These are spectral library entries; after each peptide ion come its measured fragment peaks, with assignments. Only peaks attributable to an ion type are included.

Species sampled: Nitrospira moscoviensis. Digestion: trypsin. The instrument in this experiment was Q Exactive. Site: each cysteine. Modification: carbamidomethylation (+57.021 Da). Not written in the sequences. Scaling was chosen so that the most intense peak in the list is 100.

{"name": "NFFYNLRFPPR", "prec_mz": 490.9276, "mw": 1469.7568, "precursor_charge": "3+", "masses": [120.0812, 136.0762, 175.1194, 234.1239, 531.7946, 605.3287, 516.2924, 369.2230, 272.1721, 450.2662, 352.1991, 278.1139, 882.4910, 158.0935, 655.3674], "heights": [100, 24, 22, 20, 16, 14, 8, 8, 7, 6, 5, 5, 4, 4, 4], "ann": ["immonium F", "immonium Y", "y1", "a2", "y8++", "y9++", "y4", "y3", "y2", "y7++", "y3-NH3", "internal-YN", "y7-NH3", "y1-NH3", "y5-NH3"]}
P(correct): 0.99